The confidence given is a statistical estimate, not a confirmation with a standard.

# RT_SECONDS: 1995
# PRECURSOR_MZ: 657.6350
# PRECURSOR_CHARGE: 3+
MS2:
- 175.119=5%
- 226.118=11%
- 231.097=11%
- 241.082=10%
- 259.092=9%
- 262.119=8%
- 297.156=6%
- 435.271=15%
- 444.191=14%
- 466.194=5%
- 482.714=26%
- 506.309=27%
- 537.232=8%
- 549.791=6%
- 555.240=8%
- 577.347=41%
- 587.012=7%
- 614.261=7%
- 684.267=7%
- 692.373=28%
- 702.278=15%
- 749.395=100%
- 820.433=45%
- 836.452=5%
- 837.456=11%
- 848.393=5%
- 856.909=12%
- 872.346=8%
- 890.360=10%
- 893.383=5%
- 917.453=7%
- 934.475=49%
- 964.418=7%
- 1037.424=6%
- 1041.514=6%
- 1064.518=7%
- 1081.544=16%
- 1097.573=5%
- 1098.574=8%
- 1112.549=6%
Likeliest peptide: EEPQAM[+15.9949]STFNAGDAAFLR
Estimated confidence: confident, 99%
Not ruled out: none close
Chemical formula: C84H127N23O30S
Mass error: -0.4 ppm
Bond coverage: 12 of 17
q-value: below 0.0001
Species: Ferrimicrobium acidiphilum
Termini: one end was not made by the enzyme
Marked peaks: y1 = 175.12, int PQ = 226.12, a2 = 231.10, b2-H2O = 241.08, b2 = 259.09, int FN = 262.12, int PQA = 297.16, y3 = 435.27, int PQAM[+15.9949] = 444.19, b4-H2O = 466.19, y4 = 506.31, b5-H2O = 537.23, b5 = 555.24, y5 = 577.35, b6-H2O = 684.27, y6 = 692.37, b6 = 702.28, y7 = 749.40, y8 = 820.43, y16-NH3²⁺ = 848.39, y16²⁺ = 856.91, b8-H2O = 872.35, b8 = 890.36, y9-NH3 = 917.45, y9 = 934.48, b9 = 1037.42, y10-NH3 = 1064.52, y10 = 1081.54

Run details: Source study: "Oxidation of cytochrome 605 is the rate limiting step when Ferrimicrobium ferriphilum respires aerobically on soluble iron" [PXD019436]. Sample: Ferrimicrobium acidiphilum DSM 19497. Sample conditions: strain: DSM 19497; material: cells. Proteolytic enzyme: trypsin. Fragmentation was carried out by HCD, with Orbitrap Fusion as the instrument.